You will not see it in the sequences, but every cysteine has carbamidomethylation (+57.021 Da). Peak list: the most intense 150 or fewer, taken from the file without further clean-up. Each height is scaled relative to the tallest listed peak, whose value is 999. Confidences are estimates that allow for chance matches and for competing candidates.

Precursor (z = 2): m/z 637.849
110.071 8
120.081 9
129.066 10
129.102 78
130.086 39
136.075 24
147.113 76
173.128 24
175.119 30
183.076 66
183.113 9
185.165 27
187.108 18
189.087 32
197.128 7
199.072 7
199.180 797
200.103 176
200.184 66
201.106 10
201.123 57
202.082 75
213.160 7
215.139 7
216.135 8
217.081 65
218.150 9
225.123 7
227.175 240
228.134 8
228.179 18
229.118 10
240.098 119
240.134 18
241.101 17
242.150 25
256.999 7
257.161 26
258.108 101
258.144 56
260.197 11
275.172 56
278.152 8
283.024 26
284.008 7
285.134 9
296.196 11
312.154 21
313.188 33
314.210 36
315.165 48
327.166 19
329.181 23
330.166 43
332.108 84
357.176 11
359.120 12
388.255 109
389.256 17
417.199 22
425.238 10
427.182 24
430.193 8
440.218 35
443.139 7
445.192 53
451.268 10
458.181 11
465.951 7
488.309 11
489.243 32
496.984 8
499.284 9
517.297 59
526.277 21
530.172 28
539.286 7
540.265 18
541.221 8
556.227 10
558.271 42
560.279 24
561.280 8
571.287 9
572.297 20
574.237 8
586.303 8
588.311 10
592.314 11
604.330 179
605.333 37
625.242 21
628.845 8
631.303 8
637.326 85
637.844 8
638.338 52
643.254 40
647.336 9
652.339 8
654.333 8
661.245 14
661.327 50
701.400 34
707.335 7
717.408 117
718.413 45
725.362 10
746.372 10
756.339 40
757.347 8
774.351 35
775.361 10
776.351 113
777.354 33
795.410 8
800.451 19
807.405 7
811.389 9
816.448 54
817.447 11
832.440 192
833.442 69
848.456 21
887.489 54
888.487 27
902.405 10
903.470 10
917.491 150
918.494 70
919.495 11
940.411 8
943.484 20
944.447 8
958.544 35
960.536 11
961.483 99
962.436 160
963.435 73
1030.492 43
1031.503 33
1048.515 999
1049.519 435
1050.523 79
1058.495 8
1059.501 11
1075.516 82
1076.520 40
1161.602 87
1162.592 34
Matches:
- IISEDISELQK | very high, 99%
PTMs: none; Chemical formula: C55H95N13O21; Calculated mass: 1273.6765 Da; Intensity explained: 61%; Bonds covered: 10 of 10; Measured neutral mass: 1273.683 Da
Interpreted peaks:
  129.102 y_1-H2O
  130.086 y_1-NH3
  147.113 y_1
  173.128 IS-CO internal
  183.113 IS-H2O internal
  189.087 SE-CO internal
  199.072 SE-H2O internal
  199.180 a_2
  200.184 a_2 13C
  201.123 IS internal
  217.081 SE internal
  227.175 b_2
  228.179 b_2 13C
  229.118 DI internal
  242.150 LQ internal
  257.161 y_2-H2O
  258.144 y_2-NH3
  275.172 y_2
  296.196 b_3-H2O
  312.154 ISE-H2O internal
  314.210 b_3
  330.166 ISE internal
  332.108 SED internal
  388.255 y_3
  389.256 y_3 13C
  425.238 b_4-H2O
  445.192 ISED internal
  499.284 y_4-H2O
  517.297 y_4
  540.265 b_5-H2O
  558.271 b_5
  572.297 y_10-H2O++
  604.330 y_5
  605.333 y_5 13C
  628.845 precursor-H2O++
  637.844 precursor++
  717.408 y_6
  718.413 y_6 13C
  832.440 y_7
  833.442 y_7 13C
  961.483 y_8
  1048.515 y_9
  1049.519 y_9 13C
  1050.523 y_9 13C2
  1161.602 y_10

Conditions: Sample species: Homo sapiens. Ions fragmented via HCD.